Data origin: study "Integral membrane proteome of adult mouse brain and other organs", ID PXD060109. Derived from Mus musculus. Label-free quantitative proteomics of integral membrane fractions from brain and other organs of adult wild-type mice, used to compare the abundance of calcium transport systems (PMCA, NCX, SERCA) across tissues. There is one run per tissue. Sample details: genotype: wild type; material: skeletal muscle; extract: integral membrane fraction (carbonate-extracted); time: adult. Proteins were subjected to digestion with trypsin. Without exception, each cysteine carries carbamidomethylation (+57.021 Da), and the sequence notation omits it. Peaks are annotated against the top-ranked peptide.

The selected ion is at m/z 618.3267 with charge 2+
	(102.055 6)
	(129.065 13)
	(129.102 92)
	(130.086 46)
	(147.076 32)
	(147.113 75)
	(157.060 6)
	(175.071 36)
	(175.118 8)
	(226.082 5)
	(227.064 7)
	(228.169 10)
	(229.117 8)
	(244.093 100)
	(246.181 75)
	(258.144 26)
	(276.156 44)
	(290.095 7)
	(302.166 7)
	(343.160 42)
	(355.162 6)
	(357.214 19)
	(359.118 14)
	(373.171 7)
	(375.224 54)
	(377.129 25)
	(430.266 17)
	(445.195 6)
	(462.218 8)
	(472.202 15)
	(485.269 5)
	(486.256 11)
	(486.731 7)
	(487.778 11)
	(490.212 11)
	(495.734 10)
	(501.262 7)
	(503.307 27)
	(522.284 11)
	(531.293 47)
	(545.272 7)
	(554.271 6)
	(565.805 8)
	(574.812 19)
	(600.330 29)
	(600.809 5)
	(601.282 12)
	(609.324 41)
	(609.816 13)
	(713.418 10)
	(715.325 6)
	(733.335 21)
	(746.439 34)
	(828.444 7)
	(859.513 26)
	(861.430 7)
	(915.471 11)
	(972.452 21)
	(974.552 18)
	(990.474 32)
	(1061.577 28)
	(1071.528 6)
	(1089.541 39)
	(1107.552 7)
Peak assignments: 147.113 [y1 +K], 246.181 [y2 +V], 375.224 [y3 +E], 746.439 [y6 +KDK], 859.513 [y7 +L], 430.266 [y7(2+)], 974.552 [y8 +D], 487.778 [y8(2+)], 1061.577 [y9 +S], 531.293 [y9(2+)], 574.812 [y10(2+) +S], 175.071 [b2 +SS], 377.129 [b4 +SD], 490.212 [b5 +L], 733.335 [b7 +KD], 861.430 [b8 +K], 990.474 [b9 +E], 495.734 [b9(2+)], 1089.541 [b10 +V], 545.272 [b10(2+)], 129.102 [y1-18], 130.086 [y1-17], 228.169 [y2-18], 357.214 [y3-18], 600.330 [y5-18], 522.284 [y9-18(2+)], 565.805 [y10-18(2+)], 157.060 [b2-18], 244.093 [b3-18], 359.118 [b4-18], 472.202 [b5-18], 601.282 [b6-17], 715.325 [b7-18], 972.452 [b9-18], 486.731 [b9-18(2+)], 1071.528 [b10-18], 147.076 [a2], 462.218 [a5], 609.324 [precursor-18(2+)], 609.816 [precursor-17(2+)], 229.117 [internal DL], 258.144 [internal KE], 355.162 [internal DKE-18], 373.171 [internal DKE], 102.055 [imm E]
Sequences that fit:
1) SSSDLKDKEVK	0.99
Modified residues: none
Calculated monoisotopic mass: 1234.6405 Da
Error: -1.3 ppm
Matched intensity: 83%
Bond coverage: 9 of 10
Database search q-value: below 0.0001
Source protein: Triadin (Trdn, E9Q9K5)
Taxon: Mus musculus